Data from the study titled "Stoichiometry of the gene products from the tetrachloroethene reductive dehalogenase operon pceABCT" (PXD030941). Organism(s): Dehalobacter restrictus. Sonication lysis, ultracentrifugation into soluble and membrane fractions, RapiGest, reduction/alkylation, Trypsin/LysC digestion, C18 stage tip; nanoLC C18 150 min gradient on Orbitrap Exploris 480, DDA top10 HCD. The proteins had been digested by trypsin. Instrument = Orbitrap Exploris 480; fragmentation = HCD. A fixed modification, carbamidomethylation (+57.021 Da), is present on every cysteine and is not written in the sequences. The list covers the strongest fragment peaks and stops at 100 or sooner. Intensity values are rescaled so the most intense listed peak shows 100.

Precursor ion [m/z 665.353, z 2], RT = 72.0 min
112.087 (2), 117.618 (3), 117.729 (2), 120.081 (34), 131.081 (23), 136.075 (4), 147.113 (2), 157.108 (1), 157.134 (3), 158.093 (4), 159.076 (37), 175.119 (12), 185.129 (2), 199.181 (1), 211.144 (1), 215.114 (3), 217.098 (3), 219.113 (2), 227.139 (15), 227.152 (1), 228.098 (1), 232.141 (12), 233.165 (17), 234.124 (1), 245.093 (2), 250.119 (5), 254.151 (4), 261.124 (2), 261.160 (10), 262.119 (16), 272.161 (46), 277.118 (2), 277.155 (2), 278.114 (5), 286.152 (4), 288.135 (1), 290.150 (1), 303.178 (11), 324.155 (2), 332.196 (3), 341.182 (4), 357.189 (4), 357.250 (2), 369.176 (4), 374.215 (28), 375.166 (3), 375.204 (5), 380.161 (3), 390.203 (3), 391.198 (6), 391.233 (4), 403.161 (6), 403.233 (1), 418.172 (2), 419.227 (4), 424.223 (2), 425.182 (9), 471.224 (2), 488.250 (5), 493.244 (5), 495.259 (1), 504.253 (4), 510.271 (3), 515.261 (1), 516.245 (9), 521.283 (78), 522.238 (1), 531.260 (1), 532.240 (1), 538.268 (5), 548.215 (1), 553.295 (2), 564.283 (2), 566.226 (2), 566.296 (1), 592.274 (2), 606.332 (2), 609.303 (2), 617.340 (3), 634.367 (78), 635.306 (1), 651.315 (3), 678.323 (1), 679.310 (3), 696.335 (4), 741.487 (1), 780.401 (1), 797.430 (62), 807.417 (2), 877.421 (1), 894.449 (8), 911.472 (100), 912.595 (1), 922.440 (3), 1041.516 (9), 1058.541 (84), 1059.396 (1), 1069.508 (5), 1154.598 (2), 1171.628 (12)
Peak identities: 175.119 y1+ +R, 232.141 y2+ +G, 303.178 y3+ +A, 374.215 y4+ +A, 521.283 y5+ +F, 634.367 y6+ +L, 797.430 y7+ +Y, 911.472 y8+ +N, 1058.541 y9+ +F, 1171.628 y10+ +L, 159.076 b2+ +SA, 272.161 b3+ +L, 419.227 b4+ +F, 696.335 b6+ +NY, 157.108 y1-H2O+, 158.093 y1-NH3+, 215.114 y2-NH3+, 286.152 y3-NH3+, 357.189 y4-NH3+, 504.253 y5-NH3+, 617.340 y6-NH3+, 780.401 y7-NH3+, 894.449 y8-NH3+, 1041.516 y9-NH3+, 1154.598 y10-NH3+, 254.151 b3-H2O+, 515.261 b5-H2O+, 516.245 b5-NH3+, 678.323 b6-H2O+, 679.310 b6-NH3+, 131.081 a2+, 391.233 a4+, 157.134 int(AL-CO), 185.129 int(AL), 219.113 int(FA), 233.165 int(LF-CO), 234.124 int(FN-CO), 250.119 int(NY-CO), 261.160 int(LF), 262.119 int(FN), 277.155 int(YL), 278.114 int(NY), 290.150 int(FAA), 332.196 int(ALF), 375.204 int(LFN), 391.198 int(NYL), 403.233 int(LFAA), 424.223 int(YLF), 425.182 int(FNY), 495.259 int(YLFA), 538.268 int(LFNY), 112.087 R-NH3 immonium, 120.081 F immonium, 136.075 Y immonium
Peptide call: SALFNYLFAAGR
Probability: 0.99
Not ruled out: -
Modifications: none
Bond coverage: 10 of 11
Organism: Dehalobacter restrictus
Order not fixed by the main ion series: S1-A2